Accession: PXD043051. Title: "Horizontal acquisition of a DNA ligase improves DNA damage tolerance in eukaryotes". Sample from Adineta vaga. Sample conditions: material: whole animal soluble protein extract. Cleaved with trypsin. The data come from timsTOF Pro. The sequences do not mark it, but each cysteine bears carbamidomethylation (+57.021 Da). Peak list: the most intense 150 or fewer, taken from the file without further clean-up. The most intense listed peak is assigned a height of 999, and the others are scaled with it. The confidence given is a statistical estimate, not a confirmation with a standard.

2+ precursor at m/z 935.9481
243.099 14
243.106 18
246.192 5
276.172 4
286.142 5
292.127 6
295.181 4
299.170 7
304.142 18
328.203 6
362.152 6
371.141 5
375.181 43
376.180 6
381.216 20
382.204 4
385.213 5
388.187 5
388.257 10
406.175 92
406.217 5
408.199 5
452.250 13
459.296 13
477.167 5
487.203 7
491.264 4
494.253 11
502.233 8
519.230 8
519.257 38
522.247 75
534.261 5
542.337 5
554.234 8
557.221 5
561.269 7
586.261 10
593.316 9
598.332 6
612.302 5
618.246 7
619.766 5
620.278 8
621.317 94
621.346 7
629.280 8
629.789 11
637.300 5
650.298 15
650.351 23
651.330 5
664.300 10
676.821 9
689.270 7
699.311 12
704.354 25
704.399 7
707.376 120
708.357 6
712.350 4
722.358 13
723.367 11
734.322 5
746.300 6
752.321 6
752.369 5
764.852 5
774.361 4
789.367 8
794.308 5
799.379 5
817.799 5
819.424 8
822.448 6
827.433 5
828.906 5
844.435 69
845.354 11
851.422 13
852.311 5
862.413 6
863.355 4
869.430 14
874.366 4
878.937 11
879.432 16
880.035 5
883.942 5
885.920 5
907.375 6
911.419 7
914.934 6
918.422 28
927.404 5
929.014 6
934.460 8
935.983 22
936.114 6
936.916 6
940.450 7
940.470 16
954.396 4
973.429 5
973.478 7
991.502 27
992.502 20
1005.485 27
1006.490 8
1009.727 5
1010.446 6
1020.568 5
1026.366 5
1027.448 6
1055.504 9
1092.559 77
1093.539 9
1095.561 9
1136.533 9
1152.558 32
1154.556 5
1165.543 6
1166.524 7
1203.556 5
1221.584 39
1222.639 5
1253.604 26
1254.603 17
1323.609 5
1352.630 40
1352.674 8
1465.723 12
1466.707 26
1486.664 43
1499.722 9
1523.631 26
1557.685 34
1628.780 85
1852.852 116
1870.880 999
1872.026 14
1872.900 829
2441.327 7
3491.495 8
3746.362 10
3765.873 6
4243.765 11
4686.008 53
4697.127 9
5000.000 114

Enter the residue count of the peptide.
Number of residues: 16.

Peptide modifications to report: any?
Nope.

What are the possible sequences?
#1 NQYLMETFHGPTASFK [0.99]

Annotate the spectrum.
m/z 243.106: b2
m/z 276.172: y2-H2O
m/z 381.216: y3
m/z 406.175: b3
m/z 452.250: y4
m/z 491.264: a4
m/z 502.233: b4-NH3
m/z 519.257: b4
m/z 650.298: b5
m/z 650.351: y6
m/z 676.821: y12(2+)
m/z 707.376: y7
m/z 789.367: b14(2+)
m/z 844.435: y8
m/z 863.355: b7-NH3
m/z 878.937: y15(2+)
m/z 879.432: y15(2+)+i
m/z 973.478: y9-H2O
m/z 991.502: y9
m/z 992.502: y9+i
m/z 1010.446: b8-NH3
m/z 1027.448: b8
m/z 1092.559: y10
m/z 1221.584: y11
m/z 1352.630: y12
m/z 1465.723: y13
m/z 1628.780: y14
m/z 1870.880: precursor